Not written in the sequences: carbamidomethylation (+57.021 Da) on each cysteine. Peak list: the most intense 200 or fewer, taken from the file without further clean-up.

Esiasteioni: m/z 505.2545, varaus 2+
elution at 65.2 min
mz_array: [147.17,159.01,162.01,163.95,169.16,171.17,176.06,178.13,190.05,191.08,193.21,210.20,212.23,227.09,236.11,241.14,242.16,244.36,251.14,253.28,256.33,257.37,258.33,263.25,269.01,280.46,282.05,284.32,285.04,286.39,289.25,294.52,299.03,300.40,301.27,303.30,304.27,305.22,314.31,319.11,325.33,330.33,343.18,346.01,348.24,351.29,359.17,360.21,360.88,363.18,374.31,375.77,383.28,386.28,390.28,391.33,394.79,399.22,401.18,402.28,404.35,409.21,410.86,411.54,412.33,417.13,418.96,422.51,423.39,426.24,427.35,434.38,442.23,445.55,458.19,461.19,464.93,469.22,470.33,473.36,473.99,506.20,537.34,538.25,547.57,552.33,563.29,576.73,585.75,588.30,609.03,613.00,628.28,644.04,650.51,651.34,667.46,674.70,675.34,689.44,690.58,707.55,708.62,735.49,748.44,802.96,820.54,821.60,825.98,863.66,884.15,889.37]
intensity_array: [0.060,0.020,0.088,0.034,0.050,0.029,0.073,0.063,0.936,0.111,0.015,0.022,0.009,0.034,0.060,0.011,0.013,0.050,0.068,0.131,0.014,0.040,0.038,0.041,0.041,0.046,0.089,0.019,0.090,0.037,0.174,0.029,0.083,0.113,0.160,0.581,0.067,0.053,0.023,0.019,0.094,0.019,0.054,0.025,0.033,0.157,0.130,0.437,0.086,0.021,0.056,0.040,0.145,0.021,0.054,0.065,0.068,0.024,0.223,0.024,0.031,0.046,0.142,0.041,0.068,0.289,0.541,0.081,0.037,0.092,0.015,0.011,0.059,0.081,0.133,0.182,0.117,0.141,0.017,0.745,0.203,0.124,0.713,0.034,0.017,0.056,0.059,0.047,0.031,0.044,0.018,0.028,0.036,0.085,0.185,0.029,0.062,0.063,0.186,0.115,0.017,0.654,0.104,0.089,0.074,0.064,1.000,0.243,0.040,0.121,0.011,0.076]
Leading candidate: [+42.0106]-M[+15.9949]LGIDFQK
Probability: 99%
Competing matches: -
PTMs: acetylation on the N-terminus and oxidation on M1; Molecular formula: C45H72N10O14S; Monoisotopic mass: 1008.4950 Da; Precursor mass error: -0.6 ppm; Explained intensity: 50%; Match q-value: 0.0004; Protein match: Cytochrome c oxidase subunit (COX6B2, A0A8D0ZCX2); Location: 1-8; Organism: Sus scrofa; Precursor neutral mass: 1008.494 Da
Identified fragments: y1 +K 147.17; y3 +FQ 422.51; y4 +D 537.34; y5 +I 650.51; y6 +G 707.55; y7 +L 820.54; y7++ 410.86; b1 +[+42.0106]-M[+15.9949] 190.05; b2 +L 303.30; b3 +G 360.21; b4 +I 473.36; b5 +D 588.30; b6 +F 735.49; b7 +Q 863.66; y3-H2O 404.35; y6-H2O 689.44; a1 162.01; y4 13C 538.25; y5 13C 651.34; y6-H2O 13C 690.58; y6 13C 708.62; y7 13C 821.60

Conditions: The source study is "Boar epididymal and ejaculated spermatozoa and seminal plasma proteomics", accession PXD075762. The sample analysed here came from Sus scrofa domesticus. Sample details: strain: Pietrain; material: epididymal spermatozoa; health: mature fertile; fraction: gel band 19; extract: SDS extraction, SDS-PAGE in-gel tryptic digest. Enzyme: trypsin. Spectra were recorded on LTQ Orbitrap Velos using CID fragmentation. Fragment m/z values are accurate only to about 0.5.